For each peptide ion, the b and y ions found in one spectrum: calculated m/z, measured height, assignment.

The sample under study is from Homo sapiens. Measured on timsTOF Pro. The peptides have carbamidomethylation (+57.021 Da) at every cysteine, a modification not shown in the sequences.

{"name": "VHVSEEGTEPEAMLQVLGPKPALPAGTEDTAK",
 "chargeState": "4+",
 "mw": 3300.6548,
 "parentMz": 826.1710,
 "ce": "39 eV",
 "mass": [501.759,755.348,783.430,896.994,868.912,698.806,1019.056,832.965,484.720,738.342,1396.605,423.235,889.426,1167.622,597.767,445.217,968.432,792.373,681.320,721.336,839.389,434.225,633.286,1054.575,1119.096,552.278,664.315,1194.527],
 "rel_int": [1.000,0.985,0.898,0.825,0.795,0.788,0.788,0.752,0.723,0.693,0.686,0.671,0.664,0.657,0.649,0.643,0.635,0.613,0.584,0.533,0.525,0.503,0.460,0.431,0.431,0.401,0.350,0.234],
 "assignment": ["y10^2","b14^2","y16^2","y18^2","b16^2","b13^2","y20^2","y17^2","b9^2","b7","b13","b4","y9","y23^2","b11^2","y9^2","b9","y8","b6","y7","b8","y4","b12^2","y21^2","y22^2","b5","y6","b11"]}

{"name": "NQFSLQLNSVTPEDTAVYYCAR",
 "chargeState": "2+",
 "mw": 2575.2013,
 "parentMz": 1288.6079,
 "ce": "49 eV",
 "mass": [831.382,406.187,569.250,1003.467,732.313,477.209,590.293,831.436,1032.511],
 "rel_int": [1.000,0.787,0.621,0.602,0.565,0.546,0.528,0.435,0.204],
 "assignment": ["y6","y3","y4","y8","y5","b4","b5","b7","b9"]}

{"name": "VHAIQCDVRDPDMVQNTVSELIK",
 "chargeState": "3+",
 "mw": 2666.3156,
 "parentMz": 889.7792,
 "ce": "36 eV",
 "mass": [237.135,1216.101,597.788,589.356,1031.573,1060.012,308.172,1124.041,260.197,882.911,1148.028,990.457,373.281,922.483,540.274,688.424,769.348,1180.583,1204.570,703.828,789.472,1261.682,923.440,903.515,824.372,1537.689,421.256,549.314,1473.762,818.882,565.824,1194.568,1588.789],
 "rel_int": [1.000,0.914,0.823,0.813,0.732,0.621,0.606,0.606,0.601,0.601,0.596,0.556,0.510,0.490,0.485,0.475,0.444,0.434,0.424,0.399,0.389,0.389,0.379,0.328,0.323,0.313,0.293,0.293,0.283,0.252,0.237,0.227,0.197],
 "assignment": ["b2","y21^2","b10^2","y5","y9","y18^2","b3","y19^2","y2","b15^2","b20^2","b17^2","y3","y16^2","b9^2","y6","b13^2","y20^2","b21^2","b12^2","y7","y11","b8","y8","b7","b13","b4","b5","y13","b14^2","y10^2","b10","y14"]}

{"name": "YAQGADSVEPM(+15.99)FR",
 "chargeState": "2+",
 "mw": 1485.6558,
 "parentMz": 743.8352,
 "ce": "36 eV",
 "mass": [792.352,695.318,1067.483,566.276,996.445,1124.504,881.419],
 "rel_int": [1.000,0.778,0.741,0.685,0.611,0.389,0.269],
 "assignment": ["b8","y5","y9","y4","y8","y10","y7"]}

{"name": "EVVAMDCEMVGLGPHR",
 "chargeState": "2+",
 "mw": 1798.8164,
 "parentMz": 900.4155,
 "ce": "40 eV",
 "mass": [579.336,735.426,636.358,1164.473,466.252,934.365,328.187,399.224,1065.405],
 "rel_int": [1.000,0.634,0.622,0.482,0.451,0.427,0.415,0.354,0.305],
 "assignment": ["y5","y7","y6","b10","y4","b8","b3","b4","b9"]}